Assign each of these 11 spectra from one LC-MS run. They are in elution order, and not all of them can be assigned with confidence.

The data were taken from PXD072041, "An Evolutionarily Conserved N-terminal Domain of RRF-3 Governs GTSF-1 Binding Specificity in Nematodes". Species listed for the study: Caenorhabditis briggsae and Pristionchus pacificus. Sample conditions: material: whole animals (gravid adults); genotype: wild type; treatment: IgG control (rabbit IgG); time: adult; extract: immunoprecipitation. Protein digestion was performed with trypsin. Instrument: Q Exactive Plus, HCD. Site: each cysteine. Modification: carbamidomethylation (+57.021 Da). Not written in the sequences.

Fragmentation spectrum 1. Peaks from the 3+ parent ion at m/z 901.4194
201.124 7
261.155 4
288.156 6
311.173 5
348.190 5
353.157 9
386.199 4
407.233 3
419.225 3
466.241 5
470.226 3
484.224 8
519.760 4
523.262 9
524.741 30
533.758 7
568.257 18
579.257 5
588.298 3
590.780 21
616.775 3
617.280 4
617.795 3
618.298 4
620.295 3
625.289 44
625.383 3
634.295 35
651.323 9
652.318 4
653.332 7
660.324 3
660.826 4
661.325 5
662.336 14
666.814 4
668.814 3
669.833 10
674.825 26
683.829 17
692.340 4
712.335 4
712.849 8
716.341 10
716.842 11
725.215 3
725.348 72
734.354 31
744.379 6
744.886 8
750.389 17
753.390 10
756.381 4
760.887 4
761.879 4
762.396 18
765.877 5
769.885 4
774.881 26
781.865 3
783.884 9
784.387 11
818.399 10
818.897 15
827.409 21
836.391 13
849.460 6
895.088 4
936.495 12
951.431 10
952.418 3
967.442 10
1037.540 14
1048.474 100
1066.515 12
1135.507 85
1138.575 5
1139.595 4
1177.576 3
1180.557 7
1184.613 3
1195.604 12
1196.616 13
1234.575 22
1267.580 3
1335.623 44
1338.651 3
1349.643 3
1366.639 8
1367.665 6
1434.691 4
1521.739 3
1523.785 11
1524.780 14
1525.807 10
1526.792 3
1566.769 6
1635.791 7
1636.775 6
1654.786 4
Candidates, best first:
1. TNHIGHSGYVNSVTVSPDGSLCASGGK isolated at M+1 [fairly high]
Calculated mass: 2700.2562 Da
From protein: Small ribosomal subunit protein RACK1 (WBGene00096829, A0A8R1Y7N3)
Order not shown by the fragments: T1-H3, S7-Y9, G19-S20, G25-K27
Fragment annotation:
- internal VT, 201.124
- y(3)+, 261.155
- internal SVT, 288.156
- y(4)+, 348.190
- b(3)+, 353.157
- y(5)+, 419.225
- b(4)+, 466.241
- internal PDGSL, 470.226
- b(9)++, 484.224
- b(5)+, 523.262
- y(11)++, 524.741
- b(10)++, 533.758
- y(12)++, 568.257
- y(6)+, 579.257
- b(11)++, 590.780
- y(13)++, 617.795
- y(13)++ M+1, 618.298
- b(12)-H2O++, 625.289
- b(12)++, 634.295
- b(6)+, 660.324
- b(6)+ M+1, 661.325
- b(13)-H2O++, 674.825
- b(13)++, 683.829
- y(7)+, 692.340
- b(14)-H2O++, 725.348
- b(14)++, 734.354
- b(15)-H2O++, 774.881
- b(15)++, 783.884
- b(15)++ M+1, 784.387
- b(16)-NH3++, 818.897
- b(16)++, 827.409
- y(9)+, 836.391
- precursor-H2O+++, 895.088
- y(10)+, 951.431
- b(9)+, 967.442
- y(11)+, 1048.474
- b(10)+, 1066.515
- y(12)+, 1135.507
- b(11)+, 1180.557
- y(13)+, 1234.575
- b(12)+, 1267.580
- y(14)+, 1335.623
- a(13)+, 1338.651
- b(13)+, 1366.639
- y(15)+, 1434.691
- y(16)+, 1521.739
- b(15)+, 1566.769
- b(16)-NH3+, 1636.775

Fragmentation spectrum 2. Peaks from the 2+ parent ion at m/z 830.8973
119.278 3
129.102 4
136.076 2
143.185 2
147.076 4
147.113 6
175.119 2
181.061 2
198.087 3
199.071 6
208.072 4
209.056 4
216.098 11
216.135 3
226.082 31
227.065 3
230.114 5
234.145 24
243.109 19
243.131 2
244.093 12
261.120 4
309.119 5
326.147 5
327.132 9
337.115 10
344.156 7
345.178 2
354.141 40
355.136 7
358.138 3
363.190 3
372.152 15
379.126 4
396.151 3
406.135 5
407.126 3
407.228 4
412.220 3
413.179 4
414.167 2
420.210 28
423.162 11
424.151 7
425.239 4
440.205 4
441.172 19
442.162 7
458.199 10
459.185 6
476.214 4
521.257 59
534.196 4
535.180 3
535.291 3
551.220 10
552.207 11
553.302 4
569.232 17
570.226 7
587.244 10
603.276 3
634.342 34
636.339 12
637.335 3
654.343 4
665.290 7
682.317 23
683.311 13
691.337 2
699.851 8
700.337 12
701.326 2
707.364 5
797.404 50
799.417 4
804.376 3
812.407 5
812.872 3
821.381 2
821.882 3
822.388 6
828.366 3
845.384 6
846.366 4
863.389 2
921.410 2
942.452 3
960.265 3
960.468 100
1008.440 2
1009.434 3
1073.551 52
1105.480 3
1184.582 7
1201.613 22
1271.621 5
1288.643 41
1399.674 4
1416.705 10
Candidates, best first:
1. ENQSQIYYITGESK isolated at M+1 [high]
Calculated mass: 1658.7788 Da
From protein: Heat shock protein 90 (WBGene00107635, A0A8R1YC69)
Order not shown by the fragments: E1-N2
Fragment annotation:
- y(1)-H2O+, 129.102
- immonium Y, 136.076
- y(1)+, 147.113
- a(2)+, 216.098
- y(2)-H2O+, 216.135
- b(2)-H2O+, 226.082
- b(2)-NH3+, 227.065
- y(2)+, 234.145
- internal NQ, 243.109
- b(2)+, 244.093
- internal YY, 327.132
- a(3)+, 344.156
- y(3)-H2O+, 345.178
- b(3)-H2O+, 354.141
- y(3)+, 363.190
- b(3)+, 372.152
- y(4)+, 420.210
- b(4)-H2O+, 441.172
- b(4)-NH3+, 442.162
- internal NQSQ, 458.199
- b(4)+, 459.185
- y(5)+, 521.257
- internal IYYI, 553.302
- b(5)-H2O+, 569.232
- b(5)+, 587.244
- y(6)+, 634.342
- b(6)-H2O+, 682.317
- y(12)-H2O++, 699.851
- y(7)+, 797.404
- precursor-NH3++, 821.882
- precursor-NH3++ M+1, 822.388
- b(7)-H2O+, 845.384
- b(7)-NH3+, 846.366
- b(7)+, 863.389
- y(8)-H2O+, 942.452
- y(8)+, 960.468
- b(8)-H2O+, 1008.440
- b(8)-NH3+, 1009.434
- y(9)+, 1073.551
- y(10)-NH3+, 1184.582
- y(10)+, 1201.613
- y(11)-NH3+, 1271.621
- y(11)+, 1288.643
- y(12)-NH3+, 1399.674
- y(12)+, 1416.705

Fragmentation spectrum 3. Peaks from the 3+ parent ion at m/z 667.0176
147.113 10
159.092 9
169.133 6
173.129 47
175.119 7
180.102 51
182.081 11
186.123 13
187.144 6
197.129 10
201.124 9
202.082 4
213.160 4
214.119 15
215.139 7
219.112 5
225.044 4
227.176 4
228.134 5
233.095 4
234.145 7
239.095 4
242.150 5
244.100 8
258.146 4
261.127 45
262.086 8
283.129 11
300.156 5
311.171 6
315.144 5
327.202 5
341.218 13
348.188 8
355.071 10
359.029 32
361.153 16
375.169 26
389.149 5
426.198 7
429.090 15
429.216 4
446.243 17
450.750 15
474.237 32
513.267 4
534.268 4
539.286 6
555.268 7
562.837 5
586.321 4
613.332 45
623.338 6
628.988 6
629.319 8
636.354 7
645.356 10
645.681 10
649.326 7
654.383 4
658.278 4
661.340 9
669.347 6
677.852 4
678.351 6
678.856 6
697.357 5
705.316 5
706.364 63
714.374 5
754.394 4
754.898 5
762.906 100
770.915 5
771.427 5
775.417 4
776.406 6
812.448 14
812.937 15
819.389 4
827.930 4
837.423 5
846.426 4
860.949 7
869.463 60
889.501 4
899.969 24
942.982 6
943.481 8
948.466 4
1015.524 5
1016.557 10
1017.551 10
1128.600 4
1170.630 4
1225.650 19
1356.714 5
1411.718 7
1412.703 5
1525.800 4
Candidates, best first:
1. IM[Oxidation]NVIGEPIDERGPINSK isolated at M+1 [high]
Calculated mass: 1997.0252 Da
From protein: ATP synthase subunit beta (WBGene00272447, A0A454Y6G0)
Order not shown by the fragments: E11-I15
Fragment annotation:
- y(1)+, 147.113
- internal NV-CO, 186.123
- b(2)-CH4SO+, 197.129
- internal NS, 202.082
- internal VI, 213.160
- internal NV, 214.119
- internal IN, 228.134
- y(2)+, 234.145
- b(2)+, 261.127
- internal M[Oxidation]N, 262.086
- internal IGE, 300.156
- b(3)-CH4SO+, 311.171
- internal NVI, 327.202
- y(3)+, 348.188
- internal M[Oxidation]NV, 361.153
- b(3)+, 375.169
- a(4)+, 446.243
- y(8)++, 450.750
- b(4)+, 474.237
- y(11)++, 613.332
- y(17)+++, 628.988
- y(17)+++ M+1, 629.319
- y(12)++, 677.852
- y(12)++ M+1, 678.351
- y(12)++ M+2, 678.856
- y(13)-H2O++, 697.357
- y(13)++, 706.364
- y(14)-NH3++, 754.394
- y(14)-NH3++ M+1, 754.898
- y(14)++, 762.906
- y(15)++, 812.448
- y(16)-NH3++, 860.949
- y(16)++, 869.463
- y(17)++, 942.982
- y(17)++ M+1, 943.481
- y(9)+, 1015.524
- y(10)+, 1128.600
- y(11)+, 1225.650
- y(13)+, 1411.718

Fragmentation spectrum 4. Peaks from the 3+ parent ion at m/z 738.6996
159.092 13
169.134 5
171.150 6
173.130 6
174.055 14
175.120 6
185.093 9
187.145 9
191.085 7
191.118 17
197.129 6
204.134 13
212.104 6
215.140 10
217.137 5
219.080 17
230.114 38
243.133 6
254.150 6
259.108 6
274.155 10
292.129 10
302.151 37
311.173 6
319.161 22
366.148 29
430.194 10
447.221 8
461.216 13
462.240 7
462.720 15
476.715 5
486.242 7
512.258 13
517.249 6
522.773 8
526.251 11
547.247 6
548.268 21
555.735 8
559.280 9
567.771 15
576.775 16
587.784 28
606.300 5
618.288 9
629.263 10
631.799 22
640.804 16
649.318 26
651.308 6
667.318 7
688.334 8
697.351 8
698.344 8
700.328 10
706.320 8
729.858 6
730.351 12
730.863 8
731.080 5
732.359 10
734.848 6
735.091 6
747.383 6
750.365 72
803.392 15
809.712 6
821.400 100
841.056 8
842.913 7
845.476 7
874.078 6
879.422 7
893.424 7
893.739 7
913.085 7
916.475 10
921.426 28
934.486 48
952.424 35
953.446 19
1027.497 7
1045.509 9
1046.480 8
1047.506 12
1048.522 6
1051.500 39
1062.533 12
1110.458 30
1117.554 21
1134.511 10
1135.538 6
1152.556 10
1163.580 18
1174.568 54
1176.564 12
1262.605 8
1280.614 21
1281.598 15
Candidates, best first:
1. GTLEGHNGWVTQIATTTQN[Deamidated]GK [high]
Calculated mass: 2213.0713 Da
From protein: Small ribosomal subunit protein RACK1 (WBGene00096829, A0A8R1Y7N3)
Order not shown by the fragments: G1-W9, G20-K21
Fragment annotation:
- immonium W, 159.092
- internal TL-CO, 187.145
- internal TL-H2O, 197.129
- y(2)+, 204.134
- internal TQ-H2O, 212.104
- internal TL, 215.140
- internal TQ, 230.114
- internal LE, 243.133
- b(3)-H2O+, 254.150
- y(3)+, 319.161
- y(4)-NH3+, 430.194
- y(4)+, 447.221
- b(9)++, 476.715
- b(10)-H2O++, 517.249
- y(10)-H2O++, 522.773
- b(10)++, 526.251
- y(5)+, 548.268
- b(11)-H2O++, 567.771
- b(11)++, 576.775
- b(12)-H2O++, 631.799
- b(12)++, 640.804
- y(6)+, 649.318
- b(13)-H2O++, 688.334
- b(13)++, 697.351
- y(7)-H2O+, 732.359
- y(7)+, 750.365
- y(8)-H2O+, 803.392
- y(8)+, 821.400
- y(9)-H2O+, 916.475
- y(9)+, 934.486
- b(9)+, 952.424
- y(10)-NH3+, 1045.509
- b(10)+, 1051.500
- y(10)+, 1062.533
- b(11)-H2O+, 1134.511
- b(11)-NH3+, 1135.538
- b(11)+, 1152.556
- y(11)+, 1163.580
- b(12)-H2O+, 1262.605
- b(12)+, 1280.614

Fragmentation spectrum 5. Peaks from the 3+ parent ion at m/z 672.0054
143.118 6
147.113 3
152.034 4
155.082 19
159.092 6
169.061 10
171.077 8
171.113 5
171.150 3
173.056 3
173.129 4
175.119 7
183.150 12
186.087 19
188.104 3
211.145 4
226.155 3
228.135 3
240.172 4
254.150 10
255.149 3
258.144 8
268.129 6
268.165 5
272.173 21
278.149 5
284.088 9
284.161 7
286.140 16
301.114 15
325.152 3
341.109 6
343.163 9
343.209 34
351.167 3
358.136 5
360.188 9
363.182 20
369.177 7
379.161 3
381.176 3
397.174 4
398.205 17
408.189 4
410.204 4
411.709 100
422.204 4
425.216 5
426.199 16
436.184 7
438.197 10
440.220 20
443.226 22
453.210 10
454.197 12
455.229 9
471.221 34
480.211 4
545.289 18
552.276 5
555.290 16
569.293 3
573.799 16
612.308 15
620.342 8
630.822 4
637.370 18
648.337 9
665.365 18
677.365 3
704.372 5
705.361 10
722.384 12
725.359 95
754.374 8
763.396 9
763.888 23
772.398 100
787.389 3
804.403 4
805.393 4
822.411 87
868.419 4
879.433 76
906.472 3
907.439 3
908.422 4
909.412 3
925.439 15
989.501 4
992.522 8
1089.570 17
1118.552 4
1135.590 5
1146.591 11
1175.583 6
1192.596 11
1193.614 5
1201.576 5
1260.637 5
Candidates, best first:
1. GQDGLP[Oxidation]GLNGPIGPP[Oxidation]GPDAPR [medium]
Fragment annotation:
- internal GL-CO, 143.118
- internal GP, 155.082
- b(2)-NH3+, 169.061
- internal P[Oxidation]G, 171.077
- internal GL, 171.113
- internal DG, 173.056
- y(1)+, 175.119
- internal PI-CO, 183.150
- b(2)+, 186.087
- internal PI, 211.145
- internal LN, 228.135
- y(2)-NH3+, 255.149
- internal GPP[Oxidation], 268.129
- internal GPI, 268.165
- y(2)+, 272.173
- y(5)++, 278.149
- b(3)-NH3+, 284.088
- internal GLP[Oxidation], 284.161
- internal DGL, 286.140
- b(3)+, 301.114
- internal GPP[Oxidation]G, 325.152
- b(4)-NH3+, 341.109
- y(3)+, 343.209
- b(4)+, 358.136
- y(7)++, 363.182
- internal PDAP, 381.176
- internal P[Oxidation]GLN, 398.205
- y(8)++, 411.709
- y(9)++, 440.220
- a(5)+, 443.226
- b(5)-H2O+, 453.210
- b(5)-NH3+, 454.197
- internal P[Oxidation]GLNG, 455.229
- b(5)+, 471.221
- internal PP[Oxidation]GPD, 480.211
- y(11)++, 545.289
- internal P[Oxidation]GLNGP, 552.276
- y(5)+, 555.290
- y(12)++, 573.799
- y(6)+, 612.308
- y(13)++, 630.822
- y(7)+, 725.359
- b(8)+, 754.374
- y(16)-H2O++, 763.396
- y(16)-NH3++, 763.888
- y(16)++, 772.398
- y(8)-H2O+, 804.403
- y(8)+, 822.411
- b(9)+, 868.419
- y(9)+, 879.433
- b(10)+, 925.439
- y(10)+, 992.522
- y(11)+, 1089.570
- b(12)-NH3+, 1118.552
- y(12)+, 1146.591
- b(13)+, 1192.596
- y(13)+, 1260.637

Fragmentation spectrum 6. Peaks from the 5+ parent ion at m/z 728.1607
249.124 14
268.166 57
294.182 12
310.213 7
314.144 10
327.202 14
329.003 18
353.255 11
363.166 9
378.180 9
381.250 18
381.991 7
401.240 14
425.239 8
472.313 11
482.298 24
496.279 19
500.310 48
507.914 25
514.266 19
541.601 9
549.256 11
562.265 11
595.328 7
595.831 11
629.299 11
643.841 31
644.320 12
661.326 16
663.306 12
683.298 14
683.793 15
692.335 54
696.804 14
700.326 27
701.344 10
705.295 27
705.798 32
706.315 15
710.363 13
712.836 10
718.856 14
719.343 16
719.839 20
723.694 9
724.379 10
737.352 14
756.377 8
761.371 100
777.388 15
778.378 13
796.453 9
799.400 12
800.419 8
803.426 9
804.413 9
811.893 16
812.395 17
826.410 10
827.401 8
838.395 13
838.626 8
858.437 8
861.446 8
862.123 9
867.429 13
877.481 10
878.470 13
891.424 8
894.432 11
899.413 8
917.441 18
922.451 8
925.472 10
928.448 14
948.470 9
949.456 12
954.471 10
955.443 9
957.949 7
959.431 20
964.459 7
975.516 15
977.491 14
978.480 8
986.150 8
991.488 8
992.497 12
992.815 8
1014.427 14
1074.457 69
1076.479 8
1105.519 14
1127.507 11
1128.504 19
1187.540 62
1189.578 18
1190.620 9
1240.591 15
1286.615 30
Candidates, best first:
1. TFNAQVIIMNHPGQIGAGYTPVLDCHTAHIACK isolated at M+2 [fairly high]
Calculated mass: 3633.7643 Da
Order not shown by the fragments: T1-F2, A4-Q5, I8-G16, A17-G18, L23-D24, C25-H26, T27-I30, A31-K33
Fragment annotation:
- b(2)+, 249.124
- b(3)+, 363.166
- y(3)+, 378.180
- y(13)+++, 507.914
- y(14)+++, 541.601
- y(9)++, 549.256
- b(5)+, 562.265
- b(6)+, 661.326
- y(11)++, 663.306
- y(12)++, 712.836
- y(13)++, 761.371
- y(7)+, 800.419
- y(14)++, 811.893
- y(14)++ M+1, 812.395
- b(16)++, 861.446
- b(18)++, 925.472
- y(26)+++, 954.471

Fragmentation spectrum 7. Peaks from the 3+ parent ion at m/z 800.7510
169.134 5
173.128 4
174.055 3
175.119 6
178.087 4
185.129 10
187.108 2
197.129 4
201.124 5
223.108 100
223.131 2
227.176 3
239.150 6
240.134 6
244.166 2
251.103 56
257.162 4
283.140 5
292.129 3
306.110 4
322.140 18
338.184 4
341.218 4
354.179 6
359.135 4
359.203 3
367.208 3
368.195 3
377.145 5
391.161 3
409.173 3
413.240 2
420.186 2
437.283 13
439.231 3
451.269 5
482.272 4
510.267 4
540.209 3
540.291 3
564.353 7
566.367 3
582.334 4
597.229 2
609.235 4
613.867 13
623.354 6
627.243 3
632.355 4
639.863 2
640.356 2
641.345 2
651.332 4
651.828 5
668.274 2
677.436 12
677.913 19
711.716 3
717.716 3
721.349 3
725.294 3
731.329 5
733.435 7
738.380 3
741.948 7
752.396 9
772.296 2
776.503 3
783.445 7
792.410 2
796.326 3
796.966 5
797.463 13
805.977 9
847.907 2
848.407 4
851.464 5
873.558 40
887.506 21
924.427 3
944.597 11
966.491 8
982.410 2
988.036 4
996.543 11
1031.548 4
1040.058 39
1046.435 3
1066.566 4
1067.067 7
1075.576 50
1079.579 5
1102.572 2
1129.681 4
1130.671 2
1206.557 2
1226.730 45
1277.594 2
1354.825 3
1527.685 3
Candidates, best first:
1. DYQELM[Oxidation]NVKLALDVEIATYR [medium]
Fragment annotation:
- y(1)+, 175.119
- a(2)+, 251.103
- y(2)+, 338.184
- y(3)+, 439.231
- y(4)+, 510.267
- y(9)++, 540.291
- y(5)+, 623.354
- y(11)++, 632.355
- y(6)+, 752.396
- b(6)+, 796.326
- y(7)+, 851.464
- y(8)+, 966.491
- y(9)+, 1079.579

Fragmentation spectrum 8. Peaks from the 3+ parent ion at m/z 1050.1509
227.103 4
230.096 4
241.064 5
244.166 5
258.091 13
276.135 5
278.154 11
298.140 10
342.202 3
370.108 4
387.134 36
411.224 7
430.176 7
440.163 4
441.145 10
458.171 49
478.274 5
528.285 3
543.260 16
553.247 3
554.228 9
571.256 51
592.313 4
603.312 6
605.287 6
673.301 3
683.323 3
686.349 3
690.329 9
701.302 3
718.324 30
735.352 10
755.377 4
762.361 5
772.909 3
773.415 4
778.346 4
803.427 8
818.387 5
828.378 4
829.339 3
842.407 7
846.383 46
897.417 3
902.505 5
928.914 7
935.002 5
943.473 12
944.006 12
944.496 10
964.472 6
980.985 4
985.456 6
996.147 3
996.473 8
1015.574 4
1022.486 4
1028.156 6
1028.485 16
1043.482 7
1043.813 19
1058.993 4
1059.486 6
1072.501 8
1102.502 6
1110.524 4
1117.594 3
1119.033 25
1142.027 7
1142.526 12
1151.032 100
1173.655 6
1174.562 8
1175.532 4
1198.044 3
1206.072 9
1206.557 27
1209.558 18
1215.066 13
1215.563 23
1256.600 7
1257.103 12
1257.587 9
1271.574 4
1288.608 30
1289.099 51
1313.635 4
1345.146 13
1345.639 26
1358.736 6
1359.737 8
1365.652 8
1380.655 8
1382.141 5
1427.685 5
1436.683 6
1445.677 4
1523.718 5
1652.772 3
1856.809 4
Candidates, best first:
1. CPEALFQPSFLGM[Oxidation]ESAGVHETSYNSIMK isolated at M+2 [high]
Calculated mass: 3145.4195 Da
From protein: Act-4 (WBGene00098673, H3EHA4)
Order not shown by the fragments: C1-P2, P8-S9, G12-M13, G17-V18, S25-I26, M27-K28
Fragment annotation:
- internal PE, 227.103
- a(2)+, 230.096
- b(2)+, 258.091
- internal FQ, 276.135
- y(2)+, 278.154
- internal PEA, 298.140
- b(3)+, 387.134
- internal PEAL, 411.224
- a(4)+, 430.176
- b(4)-H2O+, 440.163
- b(4)+, 458.171
- y(4)+, 478.274
- a(5)+, 543.260
- b(5)-H2O+, 553.247
- b(5)+, 571.256
- y(5)+, 592.313
- y(10)++, 605.287
- y(12)++, 683.323
- internal PEALFQ, 686.349
- a(6)+, 690.329
- b(6)+, 718.324
- y(6)+, 755.377
- y(14)++, 762.361
- a(7)+, 818.387
- b(7)-H2O+, 828.378
- y(7)+, 842.407
- b(7)+, 846.383
- y(17)++, 928.914
- y(18)++, 985.456
- precursor-CH4SO+++, 1028.156
- precursor-CH4SO+++ M+1, 1028.485
- precursor-H2O+++, 1043.482
- precursor-NH3+++, 1043.813
- y(19)++, 1058.993
- y(19)++ M+1, 1059.486
- y(9)+, 1072.501
- b(20)++, 1102.502
- y(21)-CH4SO++, 1119.033
- y(21)-H2O++, 1142.027
- y(21)-NH3++, 1142.526
- y(21)++, 1151.032
- y(22)-NH3++, 1206.557
- y(10)+, 1209.558
- y(22)++, 1215.066
- y(22)++ M+1, 1215.563
- y(23)-CH4SO++, 1256.600
- y(23)-CH4SO++ M+1, 1257.103
- y(23)++, 1288.608
- y(23)++ M+1, 1289.099
- y(24)++, 1345.146
- y(24)++ M+1, 1345.639
- y(12)+, 1365.652
- y(25)++, 1380.655
- y(13)+, 1436.683
- y(14)+, 1523.718
- y(15)+, 1652.772
- y(17)+, 1856.809

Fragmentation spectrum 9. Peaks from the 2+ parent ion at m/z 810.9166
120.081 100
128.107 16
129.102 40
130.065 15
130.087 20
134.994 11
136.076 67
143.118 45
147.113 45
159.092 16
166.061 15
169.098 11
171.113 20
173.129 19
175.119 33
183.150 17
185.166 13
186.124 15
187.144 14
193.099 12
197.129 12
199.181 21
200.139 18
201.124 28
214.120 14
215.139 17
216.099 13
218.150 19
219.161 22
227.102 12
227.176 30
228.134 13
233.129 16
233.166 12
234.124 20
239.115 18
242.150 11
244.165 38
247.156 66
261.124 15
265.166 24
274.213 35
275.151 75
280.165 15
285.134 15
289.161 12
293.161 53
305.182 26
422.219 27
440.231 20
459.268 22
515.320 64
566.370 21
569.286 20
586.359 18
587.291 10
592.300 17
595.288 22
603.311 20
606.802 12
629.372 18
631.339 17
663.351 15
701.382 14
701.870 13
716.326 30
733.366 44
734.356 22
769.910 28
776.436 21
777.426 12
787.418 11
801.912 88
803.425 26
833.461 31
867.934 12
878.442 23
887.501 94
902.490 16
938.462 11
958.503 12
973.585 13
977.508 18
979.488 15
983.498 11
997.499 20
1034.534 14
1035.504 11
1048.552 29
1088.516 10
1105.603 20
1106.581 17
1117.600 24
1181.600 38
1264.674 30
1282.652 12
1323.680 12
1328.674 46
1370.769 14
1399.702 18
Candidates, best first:
1. [Acetyl]-LHFFM[Oxidation]PGFAPLSAK [medium]
Fragment annotation:
- immonium F, 120.081
- a(1)+, 128.107
- y(1)-H2O+, 129.102
- y(1)-NH3+, 130.087
- y(1)+, 147.113
- y(2)-H2O+, 200.139
- y(2)-NH3+, 201.124
- y(2)+, 218.150
- a(2)+, 265.166
- b(2)-H2O+, 275.151
- b(2)+, 293.161
- y(3)+, 305.182
- b(3)-H2O+, 422.219
- b(3)+, 440.231
- y(5)+, 515.320
- b(4)-H2O+, 569.286
- y(6)+, 586.359
- b(5)-H2O+, 716.326
- y(13)++, 733.366
- precursor-H2O++, 801.912
- y(9)+, 887.501
- y(10)+, 1034.534
- b(9)-H2O+, 1088.516
- y(11)-CH4SO+, 1117.600
- y(11)+, 1181.600
- y(12)-CH4SO+, 1264.674
- y(12)+, 1328.674

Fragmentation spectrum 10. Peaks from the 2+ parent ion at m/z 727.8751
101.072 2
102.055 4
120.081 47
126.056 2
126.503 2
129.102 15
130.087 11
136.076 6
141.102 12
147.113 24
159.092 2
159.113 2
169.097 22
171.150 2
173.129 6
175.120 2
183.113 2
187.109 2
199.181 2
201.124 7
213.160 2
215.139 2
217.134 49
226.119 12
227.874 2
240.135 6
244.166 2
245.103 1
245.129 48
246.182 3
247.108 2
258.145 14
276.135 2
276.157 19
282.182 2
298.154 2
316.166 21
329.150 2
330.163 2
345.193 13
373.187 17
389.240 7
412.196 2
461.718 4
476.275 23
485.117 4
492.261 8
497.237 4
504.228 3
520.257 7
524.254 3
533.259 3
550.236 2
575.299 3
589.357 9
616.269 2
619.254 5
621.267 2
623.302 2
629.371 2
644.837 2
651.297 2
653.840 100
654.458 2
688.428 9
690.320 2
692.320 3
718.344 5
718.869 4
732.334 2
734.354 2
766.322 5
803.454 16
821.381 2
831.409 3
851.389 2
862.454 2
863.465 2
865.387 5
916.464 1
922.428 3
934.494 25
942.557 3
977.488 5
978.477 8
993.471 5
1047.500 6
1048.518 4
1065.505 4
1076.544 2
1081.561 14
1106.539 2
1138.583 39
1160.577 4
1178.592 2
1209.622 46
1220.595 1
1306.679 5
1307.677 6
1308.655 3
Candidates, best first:
1. FPAGFMDVISIEK isolated at M+1 [high]
Calculated mass: 1452.7323 Da
From protein: Small ribosomal subunit protein eS4 (WBGene00272273, A0A2A6B4I6)
Order not shown by the fragments: none
Fragment annotation:
- immonium E, 102.055
- immonium F, 120.081
- y(1)-H2O+, 129.102
- y(1)-NH3+, 130.087
- internal PA-CO, 141.102
- y(1)+, 147.113
- internal PA, 169.097
- internal IS-CO, 173.129
- internal IS-H2O, 183.113
- internal IS, 201.124
- internal VI, 213.160
- a(2)+, 217.134
- internal PAG, 226.119
- b(2)+, 245.129
- y(2)-H2O+, 258.145
- internal AGF, 276.135
- y(2)+, 276.157
- b(3)-H2O+, 298.154
- b(3)+, 316.166
- a(4)+, 345.193
- b(4)+, 373.187
- y(3)+, 389.240
- y(4)+, 476.275
- a(5)+, 492.261
- internal PAGFM, 504.228
- b(5)+, 520.257
- y(5)+, 589.357
- internal PAGFMD, 619.254
- a(6)+, 623.302
- y(12)-H2O++, 644.837
- b(6)+, 651.297
- y(12)++, 653.840
- y(6)+, 688.428
- b(7)+, 766.322
- y(7)+, 803.454
- b(8)+, 865.387
- y(8)+, 934.494
- b(9)+, 978.477
- b(10)-H2O+, 1047.500
- b(10)+, 1065.505
- y(9)+, 1081.561
- y(10)+, 1138.583
- b(11)-H2O+, 1160.577
- b(11)+, 1178.592
- y(11)+, 1209.622
- y(12)+, 1306.679
- y(12)+ M+1, 1307.677

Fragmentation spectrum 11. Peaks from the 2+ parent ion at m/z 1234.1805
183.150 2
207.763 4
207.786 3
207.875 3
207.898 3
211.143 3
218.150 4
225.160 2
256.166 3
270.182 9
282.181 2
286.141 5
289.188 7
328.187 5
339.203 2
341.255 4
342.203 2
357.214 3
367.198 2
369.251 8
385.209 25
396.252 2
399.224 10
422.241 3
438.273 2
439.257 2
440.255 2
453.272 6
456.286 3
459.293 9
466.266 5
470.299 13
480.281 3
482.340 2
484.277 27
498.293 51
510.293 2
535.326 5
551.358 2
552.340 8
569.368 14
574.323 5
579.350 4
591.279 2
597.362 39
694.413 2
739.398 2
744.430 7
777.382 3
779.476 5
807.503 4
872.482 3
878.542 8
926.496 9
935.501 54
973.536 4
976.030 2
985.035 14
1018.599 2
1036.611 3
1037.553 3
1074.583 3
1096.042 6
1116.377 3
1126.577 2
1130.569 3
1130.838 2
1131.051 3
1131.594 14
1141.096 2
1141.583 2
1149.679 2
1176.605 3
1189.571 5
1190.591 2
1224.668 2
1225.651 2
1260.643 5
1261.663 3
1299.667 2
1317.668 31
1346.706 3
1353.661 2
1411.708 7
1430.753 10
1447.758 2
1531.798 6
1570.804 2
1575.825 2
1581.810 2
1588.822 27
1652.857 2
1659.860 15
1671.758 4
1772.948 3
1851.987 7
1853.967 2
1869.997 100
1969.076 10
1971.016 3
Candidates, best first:
1. LDLGVVPLAGTIGEGTTQGLDGLAAK isolated at M+1 [high]
Calculated mass: 2465.3377 Da
From protein: Fructose-bisphosphate aldolase (WBGene00276380, A0A2A6CHT8)
Order not shown by the fragments: L1-L3, G19-L20, G22-L23, A25-K26
Fragment annotation:
- internal PL-CO, 183.150
- internal PL, 211.143
- y(2)+, 218.150
- internal GVV, 256.166
- internal LGV, 270.182
- internal PLA, 282.181
- internal DLG, 286.141
- y(3)+, 289.188
- internal PLAG, 339.203
- b(3)+, 342.203
- internal LGVV, 369.251
- internal DLGV, 385.209
- b(4)+, 399.224
- y(5)+, 459.293
- a(5)+, 470.299
- b(5)-H2O+, 480.281
- b(5)+, 498.293
- a(6)+, 569.368
- y(6)+, 574.323
- b(6)-H2O+, 579.350
- b(6)+, 597.362
- b(7)+, 694.413
- y(8)+, 744.430
- b(8)+, 807.503
- y(9)+, 872.482
- b(9)+, 878.542
- y(20)-H2O++, 926.496
- y(20)++, 935.501
- y(10)+, 973.536
- y(21)-H2O++, 976.030
- y(21)++, 985.035
- b(11)-H2O+, 1018.599
- b(11)+, 1036.611
- y(11)+, 1074.583
- y(12)+, 1131.594
- precursor-H2O++, 1224.668
- y(13)+, 1260.643
- y(14)-H2O+, 1299.667
- y(14)+, 1317.668
- y(15)+, 1430.753
- y(16)+, 1531.798
- y(17)-H2O+, 1570.804
- y(17)+, 1588.822
- y(18)+, 1659.860
- y(19)+, 1772.948
- y(20)-H2O+, 1851.987
- y(20)+, 1869.997
- y(21)+, 1969.076